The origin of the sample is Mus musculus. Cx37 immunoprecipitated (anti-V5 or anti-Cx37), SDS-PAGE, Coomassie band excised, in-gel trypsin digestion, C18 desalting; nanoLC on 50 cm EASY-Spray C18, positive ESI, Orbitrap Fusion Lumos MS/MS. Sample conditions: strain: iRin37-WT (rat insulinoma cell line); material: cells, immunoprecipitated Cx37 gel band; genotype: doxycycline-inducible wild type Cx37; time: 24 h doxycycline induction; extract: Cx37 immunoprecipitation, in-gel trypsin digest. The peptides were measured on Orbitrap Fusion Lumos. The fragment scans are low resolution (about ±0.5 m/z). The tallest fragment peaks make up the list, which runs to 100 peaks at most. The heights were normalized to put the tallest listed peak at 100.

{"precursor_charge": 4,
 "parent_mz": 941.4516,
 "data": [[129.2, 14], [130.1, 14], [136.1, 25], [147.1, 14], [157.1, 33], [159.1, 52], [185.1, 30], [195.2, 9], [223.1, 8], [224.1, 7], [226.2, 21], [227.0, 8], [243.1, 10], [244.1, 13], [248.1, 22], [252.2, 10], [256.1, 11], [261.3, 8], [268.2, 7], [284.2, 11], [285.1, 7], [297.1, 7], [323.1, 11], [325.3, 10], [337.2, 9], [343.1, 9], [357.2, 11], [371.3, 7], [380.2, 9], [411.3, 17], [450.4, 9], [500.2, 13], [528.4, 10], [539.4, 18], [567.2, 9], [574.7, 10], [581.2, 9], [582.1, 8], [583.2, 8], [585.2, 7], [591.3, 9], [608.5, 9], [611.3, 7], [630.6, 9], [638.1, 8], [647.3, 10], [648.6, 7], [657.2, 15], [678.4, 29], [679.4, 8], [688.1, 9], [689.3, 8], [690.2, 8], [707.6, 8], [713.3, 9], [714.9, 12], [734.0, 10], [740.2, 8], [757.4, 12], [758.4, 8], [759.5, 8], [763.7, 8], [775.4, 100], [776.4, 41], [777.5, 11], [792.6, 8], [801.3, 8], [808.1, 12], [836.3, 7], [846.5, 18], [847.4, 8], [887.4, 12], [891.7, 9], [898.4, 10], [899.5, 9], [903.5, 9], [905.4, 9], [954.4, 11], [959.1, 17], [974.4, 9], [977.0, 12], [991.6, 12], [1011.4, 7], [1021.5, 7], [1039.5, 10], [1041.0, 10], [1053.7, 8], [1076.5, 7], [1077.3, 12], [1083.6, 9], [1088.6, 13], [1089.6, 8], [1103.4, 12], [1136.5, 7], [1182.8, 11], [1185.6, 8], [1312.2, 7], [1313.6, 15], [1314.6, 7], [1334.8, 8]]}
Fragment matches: 775.4: y7; 159.1: immonium W; 776.4: y7 13C; 157.1: a2; 185.1: b2; 678.4: y6; 136.1: immonium Y; 248.1: y2; 846.5: y8; 411.3: y3; 1313.6: y12; 147.1: y1; 1088.6: y10; 757.4: y7-H2O; 974.4: y9; 581.2: y5; 343.1: a3; 847.4: y8 13C; 1089.6: y10 13C; 679.4: y6 13C; 1314.6: y12 13C; 1136.5: y21-H2O^2; 1076.5: b9; 371.3: b3
Best match: SPWSM[Oxidation]DENLM[Oxidation]HISYEAGILENPKNQAPPGLYTK, probability 98%
Elemental formula: C166H252N42O54S2 | Calculated monoisotopic mass: 3761.7705 Da | Mass error: +1.8 ppm | Protein: Argininosuccinate synthase (Ass1, P16460) | Position in protein: 177-209 | Neutral mass: 3761.777 Da | Order not shown by the fragments: S1-P2, S4-L9, M10-N21, P22-K23, G29-L30